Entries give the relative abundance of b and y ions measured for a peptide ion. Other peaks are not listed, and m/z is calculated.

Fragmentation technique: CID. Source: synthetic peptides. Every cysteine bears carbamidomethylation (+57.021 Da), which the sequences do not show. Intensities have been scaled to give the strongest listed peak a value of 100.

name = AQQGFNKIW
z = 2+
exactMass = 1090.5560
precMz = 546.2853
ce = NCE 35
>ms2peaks
200.103=5 [b2]
205.097=37 [y1]
318.181=5 [y2]
328.162=3 [b3]
385.183=1 [b4]
387.698=1 [b7(2+)]
444.240=18 [b8(2+)]
446.276=10 [y3]
510.767=2 [y8(2+)]
532.251=4 [b5]
560.319=4 [y4]
646.294=3 [b6]
707.388=2 [y5]
764.409=11 [y6]
774.389=10 [b7]
887.473=100 [b8]
892.468=13 [y7]

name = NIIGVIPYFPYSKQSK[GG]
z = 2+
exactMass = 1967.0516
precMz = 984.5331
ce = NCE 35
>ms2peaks
341.218=3 [b3]
348.188=2 [y2]
398.240=4 [b4]
497.308=17 [b5]
604.341=3 [y4]
610.392=14 [b6]
679.841=5 [y10(2+)]
691.373=4 [y5]
707.445=1 [b7]
736.383=3 [y11(2+)]
814.428=5 [y13(2+)]
854.437=2 [y6]
870.508=11 [b8]
927.512=14 [y15(2+)]
951.489=22 [y7]
1017.577=7 [b9]
1098.558=10 [y8]
1261.621=4 [y9]
1358.674=100 [y10]
1364.725=1 [b12]
1471.758=14 [y11]
1492.820=1 [b13]
1570.826=1 [y12]
1620.878=3 [b14]
1627.848=4 [y13]
1707.911=2 [b15]

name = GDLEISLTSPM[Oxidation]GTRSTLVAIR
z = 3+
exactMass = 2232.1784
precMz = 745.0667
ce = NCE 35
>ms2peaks
286.140=2 [b3]
415.182=8 [b4]
458.309=2 [y4]
528.266=19 [b5]
537.325=3 [y10(2+)]
571.393=2 [y5]
610.843=2 [y11(2+)]
615.298=10 [b6]
659.369=46 [y12(2+)]
672.440=5 [y6]
702.885=74 [y13(2+)]
728.383=22 [b7]
753.409=68 [y14(2+)]
759.472=3 [y7]
781.380=1 [b15(2+)]
809.951=32 [y15(2+)]
829.430=16 [b8]
831.904=3 [b16(2+)]
853.467=100 [y16(2+)]
888.446=4 [b17(2+)]
910.009=45 [y17(2+)]
915.573=2 [y8]
916.462=9 [b9]
937.980=2 [b18(2+)]
973.499=1 [b19(2+)]
974.530=11 [y18(2+)]
1016.621=2 [y9]
1030.041=4 [b20(2+)]
1160.550=1 [b11]

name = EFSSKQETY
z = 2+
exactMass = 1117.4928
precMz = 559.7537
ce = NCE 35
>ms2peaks
182.081=80 [y1]
277.118=24 [b2]
283.129=75 [y2]
334.666=4 [y5(2+)]
354.172=9 [b6(2+)]
364.150=5 [b3]
378.182=5 [y6(2+)]
412.171=22 [y3]
421.698=55 [y7(2+)]
451.182=33 [b4]
469.217=100 [b8(2+)]
495.232=29 [y8(2+)]
540.230=42 [y4]
579.277=4 [b5]
668.325=27 [y5]
707.336=9 [b6]
755.357=29 [y6]
836.378=16 [b7]
842.389=64 [y7]
937.426=51 [b8]
989.457=5 [y8]

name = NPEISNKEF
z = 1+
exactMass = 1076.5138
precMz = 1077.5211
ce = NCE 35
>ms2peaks
341.146=13 [b3]
423.224=10 [y3]
454.230=26 [b4]
537.267=8 [y4]
541.262=12 [b5]
624.299=33 [y5]
655.305=13 [b6]
737.383=35 [y6]
783.400=31 [b7]
866.425=22 [y7]
912.442=100 [b8]
963.478=30 [y8]

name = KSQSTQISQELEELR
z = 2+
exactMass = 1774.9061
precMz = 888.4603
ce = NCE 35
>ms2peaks
288.203=9 [y2]
344.193=1 [b3]
417.246=9 [y3]
431.225=1 [b4]
532.273=3 [b5]
546.288=11 [y4]
659.372=21 [y5]
660.331=10 [b6]
773.415=18 [b7]
780.897=3 [y13(2+)]
788.415=16 [y6]
824.413=5 [y14(2+)]
860.447=3 [b8]
916.473=14 [y7]
988.506=4 [b9]
1003.505=100 [y8]
1116.589=44 [y9]
1117.548=26 [b10]
1230.632=5 [b11]
1244.648=24 [y10]
1345.696=20 [y11]
1359.675=8 [b12]
1432.728=22 [y12]
1488.718=12 [b13]
1560.786=6 [y13]
1601.802=5 [b14]
1647.818=14 [y14]

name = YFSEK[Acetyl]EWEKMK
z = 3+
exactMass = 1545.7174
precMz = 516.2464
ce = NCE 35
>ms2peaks
311.139=13 [b2]
361.189=2 [y5(2+)]
398.171=1 [b3]
406.248=2 [y3]
506.724=11 [b7(2+)]
510.763=27 [y7(2+)]
535.291=1 [y4]
575.284=4 [y8(2+)]
618.800=100 [y9(2+)]
692.334=31 [y10(2+)]
721.370=1 [y5]

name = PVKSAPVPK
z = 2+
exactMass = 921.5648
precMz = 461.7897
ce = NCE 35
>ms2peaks
147.113=7 [y1]
197.128=27 [b2]
242.150=4 [b5(2+)]
244.166=59 [y2]
256.166=1 [y5(2+)]
290.676=2 [b6(2+)]
325.223=16 [b3]
340.211=4 [b7(2+)]
343.234=4 [y3]
363.729=57 [y7(2+)]
388.737=16 [b8(2+)]
412.255=16 [b4]
413.263=24 [y8(2+)]
440.287=97 [y4]
483.293=15 [b5]
511.324=17 [y5]
580.345=4 [b6]
598.356=77 [y6]
679.414=66 [b7]
726.451=100 [y7]
776.466=5 [b8]
825.519=6 [y8]

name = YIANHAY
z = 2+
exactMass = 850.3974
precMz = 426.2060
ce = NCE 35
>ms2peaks
182.081=8 [y1]
253.118=2 [y2]
277.155=34 [b2]
335.669=3 [b6(2+)]
344.674=3 [y6(2+)]
348.192=4 [b3]
390.177=3 [y3]
504.220=7 [y4]
575.257=100 [y5]
599.294=2 [b5]
670.331=8 [b6]

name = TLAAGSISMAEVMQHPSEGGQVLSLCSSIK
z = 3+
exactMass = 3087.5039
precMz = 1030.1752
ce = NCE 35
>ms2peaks
397.707=2 [y7(2+)]
501.267=1 [b6]
594.292=3 [y5]
596.324=6 [y11(2+)]
614.351=2 [b7]
701.383=1 [b8]
707.376=3 [y6]
781.398=12 [y15(2+)]
794.408=11 [y7]
832.423=1 [b9]
849.928=14 [y16(2+)]
903.460=2 [b10]
907.492=11 [y8]
913.957=8 [y17(2+)]
920.932=1 [b18(2+)]
949.443=2 [b19(2+)]
977.953=1 [b20(2+)]
979.477=31 [y18(2+)]
1006.560=5 [y9]
1041.983=1 [b21(2+)]
1091.517=6 [b22(2+)]
1093.533=20 [y20(2+)]
1129.051=35 [y21(2+)]
1131.571=4 [b12]
1134.619=2 [y10]
1148.059=8 [b23(2+)]
1191.640=4 [y11]
1194.571=30 [y22(2+)]
1238.087=100 [y23(2+)]
1248.662=6 [y12]
1262.612=1 [b13]
1294.630=30 [y24(2+)]
1328.132=2 [b26(2+)]
1338.146=21 [y25(2+)]
1366.656=52 [y26(2+)]
1371.648=1 [b27(2+)]
1390.671=3 [b14]
1402.175=28 [y27(2+)]
1437.693=37 [y28(2+)]
1464.736=1 [y14]
1471.706=3 [b29(2+)]
1527.729=4 [b15]
1561.789=6 [y15]

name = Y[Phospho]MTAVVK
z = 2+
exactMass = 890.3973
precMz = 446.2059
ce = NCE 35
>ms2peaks
147.113=21 [y1]
246.181=39 [y2]
345.250=14 [y3]
375.077=42 [b2]
416.287=19 [y4]
476.125=10 [b3]
517.334=100 [y5]
547.162=7 [b4]
646.231=43 [b5]
648.375=3 [y6]
745.299=61 [b6]

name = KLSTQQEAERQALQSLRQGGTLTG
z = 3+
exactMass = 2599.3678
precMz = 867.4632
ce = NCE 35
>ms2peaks
391.219=6 [y4]
430.266=1 [b4]
495.272=1 [y10(2+)]
505.262=2 [y6]
558.325=2 [b5]
559.302=2 [y11(2+)]
586.307=2 [b10(2+)]
633.320=2 [y7]
650.336=3 [b11(2+)]
651.362=2 [y13(2+)]
685.855=4 [b12(2+)]
686.383=4 [b6]
715.392=2 [y14(2+)]
742.397=11 [b13(2+)]
789.421=7 [y8]
793.442=30 [y15(2+)]
806.426=10 [b14(2+)]
815.426=5 [b7]
849.942=15 [b15(2+)]
857.963=2 [y16(2+)]
886.463=1 [b8]
893.482=17 [y17(2+)]
902.505=4 [y9]
906.484=5 [b16(2+)]
958.003=13 [y18(2+)]
984.535=9 [b17(2+)]
989.537=9 [y10]
1015.505=3 [b9]
1022.033=19 [y19(2+)]
1048.564=6 [b18(2+)]
1077.075=9 [b19(2+)]
1086.062=13 [y20(2+)]
1105.585=4 [b20(2+)]
1117.596=10 [y11]
1136.586=21 [y21(2+)]
1156.109=14 [b21(2+)]
1171.607=16 [b10]
1180.102=100 [y22(2+)]
1212.651=26 [b22(2+)]
1230.680=5 [y12]
1236.644=58 [y23(2+)]
1301.717=2 [y13]
1429.776=1 [y14]

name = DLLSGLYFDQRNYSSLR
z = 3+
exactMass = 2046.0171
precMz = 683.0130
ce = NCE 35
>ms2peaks
229.118=9 [b2]
288.203=2 [y2]
342.202=16 [b3]
375.235=3 [y3]
429.234=9 [b4]
448.241=4 [y7(2+)]
462.267=6 [y4]
486.256=2 [b5]
512.270=5 [y8(2+)]
569.784=12 [y9(2+)]
599.340=9 [b6]
625.330=5 [y5]
643.318=15 [y10(2+)]
654.833=15 [b11(2+)]
711.854=3 [b12(2+)]
724.849=29 [y11(2+)]
739.373=4 [y6]
762.403=4 [b7]
781.392=10 [y12(2+)]
793.386=6 [b13(2+)]
809.902=45 [y13(2+)]
836.902=2 [b14(2+)]
853.418=100 [y14(2+)]
895.474=2 [y7]
909.960=82 [y15(2+)]
966.502=1 [y16(2+)]
1023.533=8 [y8]
1024.499=6 [b9]
1138.560=2 [y9]